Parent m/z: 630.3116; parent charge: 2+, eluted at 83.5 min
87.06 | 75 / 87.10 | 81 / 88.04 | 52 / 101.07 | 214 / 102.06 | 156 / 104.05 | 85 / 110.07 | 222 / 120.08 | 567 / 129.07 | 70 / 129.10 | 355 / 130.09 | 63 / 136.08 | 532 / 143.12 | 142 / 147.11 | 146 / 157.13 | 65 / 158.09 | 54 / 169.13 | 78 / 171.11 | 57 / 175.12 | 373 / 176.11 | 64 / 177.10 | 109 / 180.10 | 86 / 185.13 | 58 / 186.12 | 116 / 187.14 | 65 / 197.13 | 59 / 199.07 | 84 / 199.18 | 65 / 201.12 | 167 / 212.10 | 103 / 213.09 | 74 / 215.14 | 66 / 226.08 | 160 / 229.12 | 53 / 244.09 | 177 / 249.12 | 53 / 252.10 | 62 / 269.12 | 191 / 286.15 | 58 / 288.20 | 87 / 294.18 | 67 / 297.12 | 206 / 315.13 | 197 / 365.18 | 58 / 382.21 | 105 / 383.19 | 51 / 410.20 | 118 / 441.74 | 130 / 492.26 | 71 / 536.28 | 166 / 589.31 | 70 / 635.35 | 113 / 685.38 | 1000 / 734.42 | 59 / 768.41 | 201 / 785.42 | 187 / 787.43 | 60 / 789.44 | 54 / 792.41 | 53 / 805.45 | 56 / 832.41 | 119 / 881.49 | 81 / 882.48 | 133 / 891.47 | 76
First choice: ENALM[+15.9949]PNWLR
Probability: 0.99
Runners-up: nothing close
Bond coverage: 6 of 9; Protein match: Fumarylacetoacetase (fah, A0A8C4GL82); Location: 145-154
Assigned peaks:
87.06 | 75 (immonium N) / 87.10 | 81 (?) / 88.04 | 52 (?) / 101.07 | 214 (?) / 102.06 | 156 (a(1)+) / 104.05 | 85 (immonium M) / 110.07 | 222 (?) / 120.08 | 567 (?) / 129.07 | 70 (?) / 129.10 | 355 (?) / 130.09 | 63 (?) / 136.08 | 532 (?) / 143.12 | 142 (?) / 147.11 | 146 (?) / 157.13 | 65 (?) / 158.09 | 54 (y(1)-NH3+) / 169.13 | 78 (?) / 171.11 | 57 (?) / 175.12 | 373 (y(1)+) / 176.11 | 64 (?) / 177.10 | 109 (?) / 180.10 | 86 (?) / 185.13 | 58 (?) / 186.12 | 116 (?) / 187.14 | 65 (?) / 197.13 | 59 (?) / 199.07 | 84 (?) / 199.18 | 65 (?) / 201.12 | 167 (?) / 212.10 | 103 (?) / 213.09 | 74 (?) / 215.14 | 66 (?) / 226.08 | 160 (b(2)-H2O+) / 229.12 | 53 (?) / 244.09 | 177 (b(2)+) / 249.12 | 53 (?) / 252.10 | 62 (?) / 269.12 | 191 (?) / 286.15 | 58 (?) / 288.20 | 87 (y(2)+) / 294.18 | 67 (?) / 297.12 | 206 (b(3)-H2O+) / 315.13 | 197 (b(3)+) / 365.18 | 58 (?) / 382.21 | 105 (?) / 383.19 | 51 (?) / 410.20 | 118 (b(4)-H2O+) / 441.74 | 130 (?) / 492.26 | 71 (?) / 536.28 | 166 (?) / 589.31 | 70 (?) / 635.35 | 113 (?) / 685.38 | 1000 (y(5)+) / 734.42 | 59 (?) / 768.41 | 201 (y(6)-CH4SO+) / 785.42 | 187 (?) / 787.43 | 60 (?) / 789.44 | 54 (?) / 792.41 | 53 (?) / 805.45 | 56 (?) / 832.41 | 119 (y(6)+) / 881.49 | 81 (y(7)-CH4SO+) / 882.48 | 133 (?) / 891.47 | 76 (?)

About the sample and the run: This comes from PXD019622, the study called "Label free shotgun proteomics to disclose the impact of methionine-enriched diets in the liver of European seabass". Organism(s): Dicentrarchus labrax. The sample: material: liver; time: 85 days of feeding. Enzyme used for proteolysis: trypsin. Acquisition instrument: Q Exactive.